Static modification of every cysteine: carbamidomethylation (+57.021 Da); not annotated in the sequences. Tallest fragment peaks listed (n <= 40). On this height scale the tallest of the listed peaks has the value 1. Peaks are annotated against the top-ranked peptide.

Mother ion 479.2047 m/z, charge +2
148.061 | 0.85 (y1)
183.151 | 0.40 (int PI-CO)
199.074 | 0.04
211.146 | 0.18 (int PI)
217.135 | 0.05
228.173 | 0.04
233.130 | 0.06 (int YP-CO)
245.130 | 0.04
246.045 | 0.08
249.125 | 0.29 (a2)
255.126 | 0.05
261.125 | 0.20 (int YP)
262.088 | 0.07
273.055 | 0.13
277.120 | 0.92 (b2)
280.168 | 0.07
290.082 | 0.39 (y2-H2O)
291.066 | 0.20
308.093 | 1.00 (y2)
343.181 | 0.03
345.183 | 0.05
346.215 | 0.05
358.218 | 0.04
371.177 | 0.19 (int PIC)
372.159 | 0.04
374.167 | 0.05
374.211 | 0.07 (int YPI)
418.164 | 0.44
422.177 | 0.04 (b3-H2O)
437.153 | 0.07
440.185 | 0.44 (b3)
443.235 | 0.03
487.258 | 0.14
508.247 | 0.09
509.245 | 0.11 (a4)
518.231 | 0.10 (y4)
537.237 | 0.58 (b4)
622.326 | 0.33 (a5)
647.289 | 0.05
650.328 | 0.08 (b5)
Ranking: {"FEYPICE": 0.99}
Modified residues: only the fixed ones; Elemental formula: C44H60N8O14S; Matched intensity: 77%; Cleavages seen: 5 of 6

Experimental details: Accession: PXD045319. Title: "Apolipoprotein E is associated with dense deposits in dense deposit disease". Material from Homo sapiens was analysed. Proteins were cut into peptides with trypsin.